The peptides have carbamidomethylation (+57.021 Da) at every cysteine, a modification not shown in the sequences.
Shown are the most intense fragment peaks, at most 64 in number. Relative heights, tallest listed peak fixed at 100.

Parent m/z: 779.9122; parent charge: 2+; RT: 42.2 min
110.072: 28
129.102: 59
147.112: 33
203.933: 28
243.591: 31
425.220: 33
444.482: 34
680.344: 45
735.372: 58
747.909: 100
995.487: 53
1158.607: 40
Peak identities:
mz,ion
735.372,y6+
995.487,y8+ +LM(ox)
680.344,y11++ +HNI
747.909,p-CH4SO++
110.072,imm(H)
Top candidate: KAHNILM(ox)PTFSQR (high)
Modifications: oxidation on M7
Formula: C68H111N21O19S
Calculated monoisotopic mass: 1557.8086 Da
Share of listed intensity explained: 53%
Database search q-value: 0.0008
Protein: Bifunctional cytochrome P450/NADPH--P450 reductase (BATR1942_01195, A0ABN3Z921)
Organism: Bacillus atrophaeus
Order taken from the database: K1-A2, H3-I5, L6-M7, P8-R13

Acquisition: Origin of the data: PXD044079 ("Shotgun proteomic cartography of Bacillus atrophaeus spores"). The sample material stems from Bacillus atrophaeus ATCC 9372. Digested with trypsin. Spectrometer: Q Exactive HF.